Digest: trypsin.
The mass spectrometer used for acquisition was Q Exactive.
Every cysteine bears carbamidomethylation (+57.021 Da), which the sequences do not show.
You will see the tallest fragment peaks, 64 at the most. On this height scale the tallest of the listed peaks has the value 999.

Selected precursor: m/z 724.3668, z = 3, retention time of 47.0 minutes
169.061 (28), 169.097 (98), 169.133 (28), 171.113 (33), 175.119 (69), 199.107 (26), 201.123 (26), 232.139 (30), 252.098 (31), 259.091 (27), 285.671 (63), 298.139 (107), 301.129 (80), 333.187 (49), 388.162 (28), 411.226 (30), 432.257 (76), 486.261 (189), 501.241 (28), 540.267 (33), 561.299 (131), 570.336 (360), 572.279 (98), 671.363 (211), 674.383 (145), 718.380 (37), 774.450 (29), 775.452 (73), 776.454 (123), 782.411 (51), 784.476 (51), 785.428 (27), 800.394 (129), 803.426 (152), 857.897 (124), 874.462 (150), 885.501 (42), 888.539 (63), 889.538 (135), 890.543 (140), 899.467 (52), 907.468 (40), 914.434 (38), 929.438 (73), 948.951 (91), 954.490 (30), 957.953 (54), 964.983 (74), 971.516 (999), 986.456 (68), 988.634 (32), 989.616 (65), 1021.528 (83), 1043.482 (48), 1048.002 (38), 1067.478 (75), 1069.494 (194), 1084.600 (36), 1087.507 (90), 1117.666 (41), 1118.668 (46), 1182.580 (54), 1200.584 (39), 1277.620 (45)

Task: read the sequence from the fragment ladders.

Since the precursor at m/z 724.3668 has charge 3+, its neutral mass is 2170.079 Da.

Stepping through the y ions from the C-terminus, beginning from water plus a proton (19.018):
y1 175.119: +156.101 = R
y2 232.139: +57.020 = G
y3 333.187: +101.048 = T
y4 432.257: +99.070 = V
y5 561.299: +129.042 = E
y6 674.383: +113.084 = L/I
y7 803.426: +129.043 = E
y8 874.462: +71.036 = A
y9 971.516: +97.054 = P
y10 1084.600: +113.084 = L/I
From the final y ion to the whole peptide (MH+): 1086.49 = a gap, not read here

Reading the b ions from the N-terminus, with a proton (1.007) as the start:
b2 301.129: +300.122 = a gap that fits H + Y, or N + W (order open)
b3 388.162: +87.033 = S
b4 501.241: +113.079 = L/I
b5 572.279: +71.038 = A
b7 800.394: +228.115 = a gap that fits D + L/I, or E + V (order open)
b8 929.438: +129.044 = E
b9 986.456: +57.018 = G
b10 1087.507: +101.051 = T
b11 1200.584: +113.077 = L/I

So far the sequence reads [gap 300.122]SLA[gap 228.115]EGTLPAELEVTGR, with masses in place of the unread parts. L = Leu or Ile.

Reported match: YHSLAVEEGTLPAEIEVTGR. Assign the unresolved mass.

- YH: calculated 300.122, observed 300.122
- VE: calculated 228.111, observed 228.115
Total: 2170.091 Da calculated, 2170.079 Da from the precursor.

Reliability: 0.90
Assigned peaks:
y1 175.119
y2 232.139
y3 333.187
y4 432.257
y5 561.299
y6 674.383
y7 803.426
y8 874.462
y9 971.516
y9++ 486.261
y10 1084.600
b2 301.129
b3 388.162
b4 501.241
b5 572.279
b7 800.394
b8 929.438
b9 986.456
b10 1087.507
b11 1200.584
y9-NH3 954.490
b10-H2O 1069.494
b11-H2O 1182.580
int PA 169.097
int AV 171.113
int SL 201.123
int EE 259.091
int PAE 298.139
int LPAE 411.226
int PAEIE 540.267